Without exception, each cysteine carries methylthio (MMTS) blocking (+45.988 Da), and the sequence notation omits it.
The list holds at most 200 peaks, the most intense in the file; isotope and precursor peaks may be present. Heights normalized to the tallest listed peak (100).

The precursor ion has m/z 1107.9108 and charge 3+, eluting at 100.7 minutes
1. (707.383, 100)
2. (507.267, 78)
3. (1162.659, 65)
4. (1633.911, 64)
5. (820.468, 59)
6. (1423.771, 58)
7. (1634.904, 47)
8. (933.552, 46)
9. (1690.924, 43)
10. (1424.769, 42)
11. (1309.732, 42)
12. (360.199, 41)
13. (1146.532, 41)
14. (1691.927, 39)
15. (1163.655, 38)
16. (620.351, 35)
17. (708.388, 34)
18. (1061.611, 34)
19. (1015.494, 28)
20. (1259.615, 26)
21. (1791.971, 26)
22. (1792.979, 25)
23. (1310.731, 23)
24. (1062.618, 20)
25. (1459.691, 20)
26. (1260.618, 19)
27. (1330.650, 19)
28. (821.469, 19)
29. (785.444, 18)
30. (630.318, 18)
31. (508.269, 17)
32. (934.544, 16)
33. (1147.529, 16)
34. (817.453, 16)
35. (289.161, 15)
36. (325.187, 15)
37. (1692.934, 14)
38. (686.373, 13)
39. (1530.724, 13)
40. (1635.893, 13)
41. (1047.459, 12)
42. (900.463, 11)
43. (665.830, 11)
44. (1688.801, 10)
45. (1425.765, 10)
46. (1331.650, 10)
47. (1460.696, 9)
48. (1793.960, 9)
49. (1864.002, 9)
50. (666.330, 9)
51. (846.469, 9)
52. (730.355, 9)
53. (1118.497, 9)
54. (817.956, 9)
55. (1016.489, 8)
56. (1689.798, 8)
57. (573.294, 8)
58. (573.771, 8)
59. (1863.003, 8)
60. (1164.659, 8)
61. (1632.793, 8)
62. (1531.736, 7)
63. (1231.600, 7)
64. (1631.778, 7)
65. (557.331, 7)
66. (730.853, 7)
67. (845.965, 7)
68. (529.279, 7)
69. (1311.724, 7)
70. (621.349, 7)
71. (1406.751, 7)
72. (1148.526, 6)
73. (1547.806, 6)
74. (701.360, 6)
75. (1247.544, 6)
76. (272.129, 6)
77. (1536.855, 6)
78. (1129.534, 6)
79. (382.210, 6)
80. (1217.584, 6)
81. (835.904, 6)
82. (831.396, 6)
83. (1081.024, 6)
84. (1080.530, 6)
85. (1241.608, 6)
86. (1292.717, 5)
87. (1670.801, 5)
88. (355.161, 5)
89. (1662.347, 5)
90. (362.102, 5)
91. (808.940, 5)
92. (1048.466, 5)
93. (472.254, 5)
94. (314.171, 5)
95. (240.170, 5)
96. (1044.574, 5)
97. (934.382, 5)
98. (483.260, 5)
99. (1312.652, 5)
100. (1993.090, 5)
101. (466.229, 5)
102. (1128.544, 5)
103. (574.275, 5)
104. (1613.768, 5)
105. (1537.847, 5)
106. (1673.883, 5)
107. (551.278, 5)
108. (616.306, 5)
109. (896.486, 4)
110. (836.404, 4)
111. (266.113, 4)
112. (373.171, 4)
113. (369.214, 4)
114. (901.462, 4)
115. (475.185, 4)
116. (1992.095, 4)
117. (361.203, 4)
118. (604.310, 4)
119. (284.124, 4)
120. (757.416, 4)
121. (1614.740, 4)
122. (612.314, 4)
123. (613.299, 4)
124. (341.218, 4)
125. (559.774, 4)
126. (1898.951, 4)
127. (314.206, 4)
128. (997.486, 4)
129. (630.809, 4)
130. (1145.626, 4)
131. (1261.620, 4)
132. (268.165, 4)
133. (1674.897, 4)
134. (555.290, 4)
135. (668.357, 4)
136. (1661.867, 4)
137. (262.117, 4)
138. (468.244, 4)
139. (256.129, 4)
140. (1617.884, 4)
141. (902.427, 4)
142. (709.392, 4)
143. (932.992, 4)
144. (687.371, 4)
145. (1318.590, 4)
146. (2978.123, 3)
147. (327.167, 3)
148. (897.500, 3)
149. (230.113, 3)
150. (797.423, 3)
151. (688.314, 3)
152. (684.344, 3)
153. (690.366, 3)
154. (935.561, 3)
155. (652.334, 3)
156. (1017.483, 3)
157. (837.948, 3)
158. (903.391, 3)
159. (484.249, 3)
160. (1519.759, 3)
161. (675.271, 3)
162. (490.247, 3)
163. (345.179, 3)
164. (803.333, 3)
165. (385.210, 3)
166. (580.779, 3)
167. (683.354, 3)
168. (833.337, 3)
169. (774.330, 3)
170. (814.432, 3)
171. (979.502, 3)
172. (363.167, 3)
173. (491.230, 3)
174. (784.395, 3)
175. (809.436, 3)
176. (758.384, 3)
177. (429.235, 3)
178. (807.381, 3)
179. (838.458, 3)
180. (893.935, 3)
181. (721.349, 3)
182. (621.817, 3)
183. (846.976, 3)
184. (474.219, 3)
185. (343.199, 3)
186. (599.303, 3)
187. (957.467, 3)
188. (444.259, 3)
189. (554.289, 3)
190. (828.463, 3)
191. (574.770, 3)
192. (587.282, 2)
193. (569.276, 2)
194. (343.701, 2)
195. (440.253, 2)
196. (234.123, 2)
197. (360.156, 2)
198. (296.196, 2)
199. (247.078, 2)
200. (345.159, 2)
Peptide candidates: {"LVTDKEVDDMLAEATGPINFTQLLSLFANR": "99%"}
Chemical formula: C147H237N37O48S
Monoisotopic mass: 3320.6962 Da
Error: +4.3 ppm
Intensity explained: 83%
Cleavages seen: 26 of 29
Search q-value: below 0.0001
Protein match: Myosin regulatory light chain 2 (LOC103515034, A0A3Q0J580)
Location: 24-53
Organism: Diaphorina citri
Precursor neutral mass: 3320.711 Da
Stretches of unproven order: L1-T3, N29-R30
Peak assignments: int(TQ) = 230.11, int(NF-CO) = 234.12, int(TGP) = 256.13, int(NF) = 262.12, int(GPI) = 268.17, y2 = 289.16, b3-H2O = 296.20, int(LAE) = 314.17, b3 = 314.21, int(PIN) = 325.19, int(ATGP) = 327.17, int(TQL) = 343.20, int(TDK) = 345.18, int(DKE-H2O) = 355.16, int(DML) = 360.16, y3 = 360.20, y3 isotope = 361.20, int(DDM) = 362.10, int(NFT) = 363.17, int(TGPI) = 369.21, int(DKE) = 373.17, int(GPIN) = 382.21, int(LAEA) = 385.21, b4 = 429.24, int(PINF) = 472.25, int(TDKE) = 474.22, int(DDML) = 475.19, y4-NH3 = 490.25, y4 = 507.27, y4 isotope = 508.27, b5 = 557.33, b10^2 = 573.77, b10^2 isotope = 574.28, y5 = 620.35, y5 isotope = 621.35, b11^2 = 630.32, b12^2 = 665.83, b12^2 isotope = 666.33, b6-H2O = 668.36, b6 = 686.37, b6 isotope = 687.37, y6-NH3 = 690.37, int(PINFTQ) = 701.36, y6 = 707.38, y6 isotope = 708.39, y6 2nd isotope = 709.39, b13-H2O^2 = 721.35, b13^2 = 730.36, b13^2 isotope = 730.85, b7 = 785.44, b15-H2O^2 = 807.38, y14-NH3^2 = 808.94, y14-NH3^2 isotope = 809.44, y14^2 = 817.45, y14^2 isotope = 817.96, y7 = 820.47, y7 isotope = 821.47, b16-H2O^2 = 835.90, b16-H2O^2 isotope = 836.40, y15^2 = 845.97, y15^2 isotope = 846.47, y15^2 2nd isotope = 846.98, y16^2 = 896.49, b8 = 900.46, b8 isotope = 901.46, y8 = 933.55, b9-H2O = 997.49, b9 = 1015.49, b9 isotope = 1016.49, b9 2nd isotope = 1017.48, y9-NH3 = 1044.57, y9 = 1061.61, y9 isotope = 1062.62, b20^2 = 1080.53, b20^2 isotope = 1081.02, y10-NH3 = 1145.63, b10 = 1146.53, b10 isotope = 1147.53, b10 2nd isotope = 1148.53, y10 = 1162.66, y10 isotope = 1163.66, y10 2nd isotope = 1164.66, b11-H2O = 1241.61, b11 = 1259.62, b11 isotope = 1260.62, b11 2nd isotope = 1261.62, y11 = 1309.73, y11 isotope = 1310.73, y11 2nd isotope = 1311.72, b12-H2O = 1312.65, b12 = 1330.65, b12 isotope = 1331.65, y12-NH3 = 1406.75, y12 = 1423.77, y12 isotope = 1424.77, y12 2nd isotope = 1425.77, b13 = 1459.69, b13 isotope = 1460.70, b14 = 1530.72, b14 isotope = 1531.74, y13 = 1536.86, y13 isotope = 1537.85, b15-H2O = 1613.77, b15-NH3 = 1614.74, b15 = 1631.78, b15 isotope = 1632.79, y14 = 1633.91, y14 isotope = 1634.90, b16-H2O = 1670.80, y15-NH3 = 1673.88, y15-NH3 isotope = 1674.90, b16 = 1688.80, b16 isotope = 1689.80, y15 = 1690.92, y15 isotope = 1691.93, y15 2nd isotope = 1692.93, y16 = 1791.97, y16 isotope = 1792.98, y17 = 1863.00, y17 isotope = 1864.00, b18 = 1898.95

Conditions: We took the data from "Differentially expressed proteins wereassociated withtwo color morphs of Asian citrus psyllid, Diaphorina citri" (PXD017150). Source species: Diaphorina citri. Proteolytic enzyme: trypsin. The instrument used was Q Exactive.